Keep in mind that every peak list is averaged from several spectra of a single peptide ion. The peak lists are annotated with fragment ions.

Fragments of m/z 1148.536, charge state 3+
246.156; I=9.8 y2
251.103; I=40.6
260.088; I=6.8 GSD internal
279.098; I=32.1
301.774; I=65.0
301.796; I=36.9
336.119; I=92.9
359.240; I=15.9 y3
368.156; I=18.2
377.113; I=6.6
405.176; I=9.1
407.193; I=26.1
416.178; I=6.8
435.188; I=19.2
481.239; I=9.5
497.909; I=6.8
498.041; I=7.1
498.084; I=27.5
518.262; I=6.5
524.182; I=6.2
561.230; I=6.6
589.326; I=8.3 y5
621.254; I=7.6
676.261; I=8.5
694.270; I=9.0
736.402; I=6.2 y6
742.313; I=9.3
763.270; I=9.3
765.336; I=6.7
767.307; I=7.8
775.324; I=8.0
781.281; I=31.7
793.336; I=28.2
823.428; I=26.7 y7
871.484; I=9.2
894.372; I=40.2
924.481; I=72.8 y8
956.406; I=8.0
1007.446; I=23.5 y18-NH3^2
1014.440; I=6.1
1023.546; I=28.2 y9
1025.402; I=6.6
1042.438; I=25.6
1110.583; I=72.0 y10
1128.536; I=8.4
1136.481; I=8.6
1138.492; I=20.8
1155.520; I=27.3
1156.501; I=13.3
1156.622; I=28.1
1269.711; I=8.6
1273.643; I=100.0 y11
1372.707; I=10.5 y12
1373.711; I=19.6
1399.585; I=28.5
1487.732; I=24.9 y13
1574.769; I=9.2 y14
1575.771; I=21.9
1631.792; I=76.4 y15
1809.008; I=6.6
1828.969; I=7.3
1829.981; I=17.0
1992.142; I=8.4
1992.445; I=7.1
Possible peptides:
  H(+79.97)VREAAEILAKDY(+79.97)GVGSDVYSVTSFTELAR (0.90)
Backbone bonds with an ion: 13 of 29; Protein: Pyruvate dehydrogenase E1 component (aceE, P0AFG8); Position in protein: 738-767; Species: Escherichia coli; Order taken from the database: H1-V15, T26-E27, A29-R30

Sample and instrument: The sample analysed here came from Escherichia coli. Fragmentation used: HCD.